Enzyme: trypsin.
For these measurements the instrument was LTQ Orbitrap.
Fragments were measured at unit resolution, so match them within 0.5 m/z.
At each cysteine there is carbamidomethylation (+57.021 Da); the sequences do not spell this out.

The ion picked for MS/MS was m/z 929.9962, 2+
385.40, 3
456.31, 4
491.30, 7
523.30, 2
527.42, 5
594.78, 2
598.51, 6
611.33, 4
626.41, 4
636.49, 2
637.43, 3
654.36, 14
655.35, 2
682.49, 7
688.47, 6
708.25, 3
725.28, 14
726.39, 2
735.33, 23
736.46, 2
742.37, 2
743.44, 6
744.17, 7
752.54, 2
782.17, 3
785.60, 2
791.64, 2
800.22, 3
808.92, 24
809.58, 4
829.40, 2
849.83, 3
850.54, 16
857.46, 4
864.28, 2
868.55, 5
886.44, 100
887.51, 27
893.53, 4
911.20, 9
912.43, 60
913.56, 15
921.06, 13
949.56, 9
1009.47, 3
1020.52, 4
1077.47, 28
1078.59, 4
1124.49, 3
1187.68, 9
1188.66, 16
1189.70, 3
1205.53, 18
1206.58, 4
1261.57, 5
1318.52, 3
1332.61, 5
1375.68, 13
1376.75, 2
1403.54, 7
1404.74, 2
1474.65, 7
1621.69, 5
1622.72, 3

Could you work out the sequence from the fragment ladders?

Precursor record: m/z 929.9962 | charge 2+ | neutral mass 1857.978 Da.

From a start of water plus a proton (19.018), the y ions read from the C-terminal end:
y ion 735.33: +716.31 = a stretch that the mass alone does not identify
y ion 850.54: +115.21 = D
y ion 949.56: +99.02 = V
y ion 1020.52: +70.96 = A
y ion 1077.47: +56.95 = G
y ion 1205.53: +128.06 = K/Q
y ion 1318.52: +112.99 = L/I
y ion 1375.68: +57.16 = G
From the last y ion up to MH+: 483.31 = a stretch that the mass alone does not identify

b series, reading in from the N-terminus, initial value a proton (1.007):
b ion 654.36: +653.35 = a stretch that the mass alone does not identify
b ion 1009.47: +355.11 = a stretch that the mass alone does not identify
b ion 1124.49: +115.02 = D
b ion 1261.57: +137.08 = H
b ion 1332.61: +71.04 = A
b ion 1403.54: +70.93 = A
b ion 1474.65: +71.11 = A
b ion 1621.69: +147.04 = F
Gap from the last b ion to MH+ - H2O: 219.28 = a stretch that the mass alone does not identify

So far the sequence reads (483.31 Da)GL(K/Q)GAVDHAAAF(219.28 Da), with masses in place of the unread parts. I and L are not distinguished.

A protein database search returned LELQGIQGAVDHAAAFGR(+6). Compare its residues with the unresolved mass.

LELQ weighs 483.269, for the gap of 483.31.
GR(+6) weighs 219.143, for the gap of 219.28.
Whole peptide: calculated 1857.979 Da, measured 1857.978.

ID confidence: 0.99
Peak assignments:
523.30  b5-H2O
626.41  a6
637.43  b6-NH3
654.36  b6
655.35  b6 iso1
688.47  y14++
735.33  y7
736.46  y7 iso1
808.92  y16++
850.54  y8
893.53  b9-NH3
921.06  prec-H2O++
949.56  y9
1009.47  b10
1020.52  y10
1077.47  y11
1078.59  y11 iso1
1124.49  b11
1205.53  y12
1206.58  y12 iso1
1261.57  b12
1318.52  y13
1332.61  b13
1375.68  y14
1376.75  y14 iso1
1403.54  b14
1474.65  b15
1621.69  b16
1622.72  b16 iso1